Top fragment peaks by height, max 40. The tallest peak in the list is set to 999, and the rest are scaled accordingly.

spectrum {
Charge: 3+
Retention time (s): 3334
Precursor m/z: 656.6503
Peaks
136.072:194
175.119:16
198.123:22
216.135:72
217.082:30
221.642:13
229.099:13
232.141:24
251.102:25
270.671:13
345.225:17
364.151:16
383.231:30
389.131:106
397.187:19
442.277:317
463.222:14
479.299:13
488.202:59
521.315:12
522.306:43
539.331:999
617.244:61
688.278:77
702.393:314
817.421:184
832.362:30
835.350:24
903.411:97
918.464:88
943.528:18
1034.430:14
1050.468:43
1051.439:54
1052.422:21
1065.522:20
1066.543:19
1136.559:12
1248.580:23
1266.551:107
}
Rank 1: SKPMC(cam)VEAFTDYPPLGR 99%
Elemental formula: C87H134N22O26S2
Calculated mass: 1966.9281 Da
Intensity explained: 85%
Bonds covered: 11 of 16
Source protein: Elongation factor 1-alpha (TEF, Q09069)
Protein positions: 406-422
Observed mass: 1966.929 Da
Stretches of unproven order: S1-K2, P3-E7
Fragment assignments: 175.119: y1; 198.123: b2-H2O; 216.135: b2; 217.082: int(TD); 221.642: y4(2+); 229.099: int(PM); 232.141: y2; 345.225: y3; 364.151: int(FTD); 389.131: int(PMC(cam)); 442.277: y4; 488.202: int(PMC(cam)V); 522.306: y5-NH3; 539.331: y5; 617.244: int(PMC(cam)VE); 688.278: int(PMC(cam)VEA); 702.393: y6; 817.421: y7; 832.362: b7; 903.411: b8; 918.464: y8; 1050.468: b9; 1248.580: y11-NH3; 1266.551: b11

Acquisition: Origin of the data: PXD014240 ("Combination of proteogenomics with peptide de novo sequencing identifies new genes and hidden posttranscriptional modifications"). Material from Sordaria macrospora was analysed. Recorded for this sample: strain: R19027 (wild type); genotype: wild type; genome: PRJNA391581; material: mycelium; time: 7 days; medium: BMM liquid medium; method: trypsin digestion, pH 8. The proteins underwent trypsin digestion.